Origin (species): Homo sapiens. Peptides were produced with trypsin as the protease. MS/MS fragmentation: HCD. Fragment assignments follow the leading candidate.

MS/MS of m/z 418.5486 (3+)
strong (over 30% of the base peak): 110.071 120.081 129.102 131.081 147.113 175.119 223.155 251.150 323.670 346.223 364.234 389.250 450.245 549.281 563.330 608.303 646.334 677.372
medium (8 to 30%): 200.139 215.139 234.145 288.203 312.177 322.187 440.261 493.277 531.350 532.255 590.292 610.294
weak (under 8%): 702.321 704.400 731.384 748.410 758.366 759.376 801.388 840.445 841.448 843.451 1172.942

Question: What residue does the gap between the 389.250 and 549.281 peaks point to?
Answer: A gap of 160.031 fits cysteine (C) with carbamidomethylation, residue mass 160.031.

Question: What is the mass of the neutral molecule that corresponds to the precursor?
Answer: That works out to 1252.624 Da: (m/z − 1.00728) × 3.

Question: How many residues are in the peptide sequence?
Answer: 10 residues.

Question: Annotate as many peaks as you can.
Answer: 175.119 y(1)+ +R, 288.203 y(2)+ +L, 389.250 y(3)+ +T, 549.281 y(4)+ +C[+57.0215], 646.334 y(5)+ +P, 323.670 y(5)++, 251.150 b(2)+ +HI, 364.234 b(3)+ +I, 493.277 b(4)+ +E, 608.303 b(5)+ +D, 532.255 y(4)-NH3+, 346.223 b(3)-H2O+, 590.292 b(5)-H2O+, 223.155 a(2)+, 215.139 internal TL, 110.071 Imm-H

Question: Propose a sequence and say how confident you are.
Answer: HIIEDPC[+57.0215]TLR (high)

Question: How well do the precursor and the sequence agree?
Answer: Compared with the calculated m/z (418.5484), the error amounts to +0.4 ppm.